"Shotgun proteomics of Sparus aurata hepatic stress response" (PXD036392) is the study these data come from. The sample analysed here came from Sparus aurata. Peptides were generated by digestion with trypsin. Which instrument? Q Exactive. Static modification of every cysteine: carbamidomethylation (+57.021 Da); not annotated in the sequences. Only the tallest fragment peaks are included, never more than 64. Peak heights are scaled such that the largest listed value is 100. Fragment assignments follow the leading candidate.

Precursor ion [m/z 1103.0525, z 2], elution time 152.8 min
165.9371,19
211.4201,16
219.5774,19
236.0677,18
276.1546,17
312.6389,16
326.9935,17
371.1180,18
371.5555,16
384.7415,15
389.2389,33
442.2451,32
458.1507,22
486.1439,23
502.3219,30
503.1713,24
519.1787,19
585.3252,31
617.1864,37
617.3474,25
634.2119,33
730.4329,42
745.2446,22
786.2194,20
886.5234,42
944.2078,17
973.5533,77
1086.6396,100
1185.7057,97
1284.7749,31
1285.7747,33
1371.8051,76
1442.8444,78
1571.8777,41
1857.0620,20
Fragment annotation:
mz,ion
276.15,y2
371.12,b4-H2O
389.24,y3
486.14,b5-NH3
502.32,y4
503.17,b5
617.19,b6-NH3
617.35,y5
634.21,b6
730.43,y6
745.24,b7-H2O
886.52,y8
973.55,y9
1086.64,y10
1185.71,y11
1284.77,y12
1285.77,y12 M+1
1371.81,y13
1442.84,y14
1571.88,y15
Top candidate: DGSENMEASVVLSGVLDILEK
Confidence: 0.99
Mods: none; Formula: C93H157N23O36S; Share of listed intensity explained: 75%; Bond coverage: 14 of 20; Source protein: Anion exchange protein (SLC4A1, A0A671YMR7); Taxon: Sparus aurata